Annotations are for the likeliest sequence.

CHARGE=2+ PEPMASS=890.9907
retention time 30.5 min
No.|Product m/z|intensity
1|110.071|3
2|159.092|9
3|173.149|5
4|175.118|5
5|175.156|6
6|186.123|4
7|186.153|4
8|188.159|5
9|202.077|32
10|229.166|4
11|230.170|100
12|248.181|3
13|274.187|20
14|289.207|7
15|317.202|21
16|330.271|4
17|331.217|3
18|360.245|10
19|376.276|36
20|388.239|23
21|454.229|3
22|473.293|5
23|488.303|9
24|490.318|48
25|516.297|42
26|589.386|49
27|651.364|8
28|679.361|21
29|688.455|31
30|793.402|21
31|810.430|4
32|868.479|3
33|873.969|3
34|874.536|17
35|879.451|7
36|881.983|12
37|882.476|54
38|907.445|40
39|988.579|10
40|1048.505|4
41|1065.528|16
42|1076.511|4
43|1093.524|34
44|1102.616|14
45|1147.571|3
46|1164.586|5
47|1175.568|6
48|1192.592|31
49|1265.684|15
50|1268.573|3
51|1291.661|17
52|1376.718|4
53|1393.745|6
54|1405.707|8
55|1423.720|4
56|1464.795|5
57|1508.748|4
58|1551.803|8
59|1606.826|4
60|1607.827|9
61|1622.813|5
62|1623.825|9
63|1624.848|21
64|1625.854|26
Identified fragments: 230.170 tag ion; 882.476 parent-NH3 2+; 589.386 y3; 490.318 y2; 516.297 b3; 907.445 b6; 376.276 y1; 1093.524 b7; 688.455 y4; 1192.592 b8; 388.239 b2; 317.202 b1; 793.402 b5; 679.361 b4; 1291.661 b9; 874.536 y5; 1065.528 a7; 1265.684 y8; 1102.616 y7; 881.983 parent-H2O 2+; 360.245 a2; 988.579 y6; 488.303 a3; 159.092 Imm-W; 1405.707 b10; 651.364 a4; 289.207 a1; 879.451 a6; 1393.745 y9; 1175.568 b8-NH3; 473.293 y2-NH3; 1376.718 y9-NH3
Sequences that fit:
1. (+229.16)-SAQYNNWVVNK(+229.16) - 99%
Mods: a TMT 6/10/11-plex tag on the N-terminus and a TMT 6/10/11-plex tag on K11
Precursor mass error: -0.3 ppm
Matched intensity: 76%
Bond coverage: 10 of 10
Order not fixed by the main ion series: none

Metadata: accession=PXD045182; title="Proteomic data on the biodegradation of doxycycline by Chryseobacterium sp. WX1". Sample: Chryseobacterium sp. P567. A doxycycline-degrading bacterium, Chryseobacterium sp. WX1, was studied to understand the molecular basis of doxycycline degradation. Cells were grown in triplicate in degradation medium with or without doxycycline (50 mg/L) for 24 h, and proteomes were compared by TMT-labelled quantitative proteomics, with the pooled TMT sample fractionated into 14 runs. enzyme=trypsin. Instrument = Orbitrap Exploris 480; fragmentation = HCD.